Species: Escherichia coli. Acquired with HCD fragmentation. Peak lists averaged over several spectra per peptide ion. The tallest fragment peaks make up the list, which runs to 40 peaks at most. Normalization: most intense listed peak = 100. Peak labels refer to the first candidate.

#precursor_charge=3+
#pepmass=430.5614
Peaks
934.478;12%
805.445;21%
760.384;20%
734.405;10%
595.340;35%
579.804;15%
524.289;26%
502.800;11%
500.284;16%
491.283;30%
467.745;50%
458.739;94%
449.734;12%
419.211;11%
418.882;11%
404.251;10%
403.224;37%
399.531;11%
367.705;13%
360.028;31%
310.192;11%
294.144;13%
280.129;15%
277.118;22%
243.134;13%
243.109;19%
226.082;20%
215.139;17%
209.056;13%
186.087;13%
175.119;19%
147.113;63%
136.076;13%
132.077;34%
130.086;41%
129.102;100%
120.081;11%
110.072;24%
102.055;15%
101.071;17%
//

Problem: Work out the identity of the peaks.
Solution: 147.113 [y1 +K], 404.251 [y4 +GTV], 491.283 [y5 +S], 310.192 [y6^2 +K], 734.405 [y7 +D], 367.705 [y7^2], 805.445 [y8 +A], 403.224 [y8^2], 934.478 [y9 +E], 467.745 [y9^2], 524.289 [y10^2 +I], 243.109 [b2 +NQ], 129.102 [y1-H2O], 130.086 [y1-NH3], 458.739 [y9-H2O^2], 579.804 [y11-NH3^2], 226.082 [b2-NH3], 215.139 [internal-IE-CO], 243.134 [internal-IE], 101.071 [immonium Q], 102.055 [immonium E]

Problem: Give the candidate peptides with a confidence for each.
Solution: NQIEADKSGTVK
Certainty: confident, 99%
Next best: none